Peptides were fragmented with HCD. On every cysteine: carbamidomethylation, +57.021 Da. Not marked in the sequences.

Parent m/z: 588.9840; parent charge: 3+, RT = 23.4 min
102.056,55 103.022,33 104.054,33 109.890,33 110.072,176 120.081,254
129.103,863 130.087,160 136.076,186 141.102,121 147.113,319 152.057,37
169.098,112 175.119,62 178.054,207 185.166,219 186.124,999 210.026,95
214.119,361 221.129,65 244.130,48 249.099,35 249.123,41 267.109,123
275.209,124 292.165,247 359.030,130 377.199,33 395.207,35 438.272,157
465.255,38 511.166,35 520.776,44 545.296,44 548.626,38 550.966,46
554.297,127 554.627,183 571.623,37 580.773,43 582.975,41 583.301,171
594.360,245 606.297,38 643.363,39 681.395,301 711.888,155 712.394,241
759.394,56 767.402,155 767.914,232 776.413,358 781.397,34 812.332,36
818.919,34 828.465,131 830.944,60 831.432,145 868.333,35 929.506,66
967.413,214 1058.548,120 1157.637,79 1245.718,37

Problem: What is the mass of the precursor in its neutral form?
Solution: 1763.930 Da = 3 × (m/z − 1.00728).

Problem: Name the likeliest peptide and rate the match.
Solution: NVEHKVETFSGVYKK
Est. probability: 99%

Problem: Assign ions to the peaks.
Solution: 102.056: imm(E), 110.072: imm(H), 120.081: imm(F), 129.103: y1-18, 130.087: y1-17, 136.076: imm(Y), 147.113: y1, 186.124: a2, 214.119: b2, 221.129: int(TF-28), 244.130: int(SGV), 249.099: int(EH-18), 249.123: int(TF), 267.109: int(EH), 275.209: y2, 292.165: int(YK), 395.207: int(EHK), 438.272: y3, 465.255: y8^2, 520.776: y9-18^2, 550.966: y14^3, 582.975: prec-18^3, 583.301: prec-17^3, 594.360: y5, 606.297: b11-17^2, 643.363: y11^2, 681.395: y6, 711.888: y12^2, 712.394: y12^2+i, 767.402: y13-18^2, 776.413: y13^2, 828.465: y7, 929.506: y8, 1058.548: y9, 1157.637: y10